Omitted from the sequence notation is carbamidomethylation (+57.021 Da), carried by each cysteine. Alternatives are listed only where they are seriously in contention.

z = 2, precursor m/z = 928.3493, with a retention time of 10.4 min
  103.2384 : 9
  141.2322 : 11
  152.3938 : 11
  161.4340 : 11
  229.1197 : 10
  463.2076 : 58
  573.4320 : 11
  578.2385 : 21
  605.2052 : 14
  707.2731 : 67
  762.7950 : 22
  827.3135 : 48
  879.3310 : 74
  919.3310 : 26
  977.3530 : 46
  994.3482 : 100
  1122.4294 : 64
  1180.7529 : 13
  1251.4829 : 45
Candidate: SDESGEEKN(deam)GDEDCQR
Estimated confidence: very strong, 99%
Modified residues: deamidation on N9
Taxon: Homo sapiens
Precursor neutral mass: 1854.684 Da
Order taken from the database: S1-D2, S4-E6, G10-D11, C14-R16
Matched peaks:
y(8) 994.3482
y(7) 879.3310
y(5) 707.2731
y(9) 1122.4294
y(3) 463.2076
y(14)(2+) 827.3135
b(9) 977.3530
y(10) 1251.4829
parent-H2O(2+) 919.3310
y(13)(2+) 762.7950
y(4) 578.2385
b(6) 605.2052

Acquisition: Derived from Homo sapiens. The protease used was trypsin. The experiment used HCD for fragmentation.